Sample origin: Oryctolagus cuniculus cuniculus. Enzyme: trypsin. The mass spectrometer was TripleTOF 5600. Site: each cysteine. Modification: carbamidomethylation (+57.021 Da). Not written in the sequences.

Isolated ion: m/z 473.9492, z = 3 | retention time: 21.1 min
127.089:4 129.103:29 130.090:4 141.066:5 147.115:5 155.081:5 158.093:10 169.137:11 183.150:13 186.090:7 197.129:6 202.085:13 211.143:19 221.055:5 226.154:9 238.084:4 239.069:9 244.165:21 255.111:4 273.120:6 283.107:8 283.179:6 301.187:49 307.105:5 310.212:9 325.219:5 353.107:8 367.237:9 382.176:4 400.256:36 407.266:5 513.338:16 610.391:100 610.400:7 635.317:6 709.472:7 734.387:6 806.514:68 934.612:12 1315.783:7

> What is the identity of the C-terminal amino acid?
That is lysine (K).

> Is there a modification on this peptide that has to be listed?
No modifications to list.

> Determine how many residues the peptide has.
The peptide has 14 residues.

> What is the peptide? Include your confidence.
NASNVKPVPLVGPK
Match confidence: near certain, 99%

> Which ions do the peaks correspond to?
  129.10 y1-H2O+
  147.12 y1+
  155.08 internal GP
  158.09 a2+
  183.15 internal PL-CO
  186.09 b2+
  197.13 internal PV
  211.14 internal PL
  226.15 y2-H2O+
  244.17 y2+
  255.11 b3-H2O+
  273.12 b3+
  283.18 y3-H2O+
  301.19 y3+
  310.21 internal VPL
  367.24 internal PLVG
  400.26 y4+
  407.27 internal PVPL
  513.34 y5+
  610.39 y6+
  709.47 y7+
  806.51 y8+
  934.61 y9+

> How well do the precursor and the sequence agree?
Error +0.9 ppm vs. calculated m/z 473.9488.

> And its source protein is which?
Saccharopine dehydrogenase-like oxidoreductase (CNST, A0A5F9DTA5), residues 770 to 783.

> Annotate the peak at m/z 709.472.
The identity of the m/z 709.472 peak is y7+: the last 7 residues (VPLVGPK), charge 1+.